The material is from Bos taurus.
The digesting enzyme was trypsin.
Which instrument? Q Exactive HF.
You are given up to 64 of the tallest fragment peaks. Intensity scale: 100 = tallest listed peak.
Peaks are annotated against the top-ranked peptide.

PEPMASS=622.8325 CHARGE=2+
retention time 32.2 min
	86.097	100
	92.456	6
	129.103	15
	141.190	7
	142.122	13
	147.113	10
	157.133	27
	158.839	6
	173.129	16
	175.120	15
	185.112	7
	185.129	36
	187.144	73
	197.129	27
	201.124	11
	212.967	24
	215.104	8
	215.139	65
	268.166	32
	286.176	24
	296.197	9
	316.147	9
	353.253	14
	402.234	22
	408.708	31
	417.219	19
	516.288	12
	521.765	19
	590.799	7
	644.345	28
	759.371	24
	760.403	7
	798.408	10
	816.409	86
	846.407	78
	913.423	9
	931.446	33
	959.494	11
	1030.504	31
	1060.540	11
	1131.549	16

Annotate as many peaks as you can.
175.120: y1 | 417.219: y3 | 516.288: y4 | 644.345: y5 | 759.371: y6 | 846.407: y7 | 959.494: y8 | 1060.540: y9 | 185.129: b2 | 286.176: b3 | 521.765: y9-H2O++ | 268.166: b3-H2O | 157.133: a2 | 173.129: LS-CO internal | 187.144: TL-CO internal | 197.129: TL-H2O internal | 201.124: LS internal | 215.139: TL internal | 86.097: immonium L/I

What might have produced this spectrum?
LATLSDQVNQR (confidence 0.99)

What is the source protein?
Unconventional myosin-XVIIIa (MYO18A, A0AAA9S813), residues 1644 to 1654.

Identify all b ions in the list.
b2 and b3.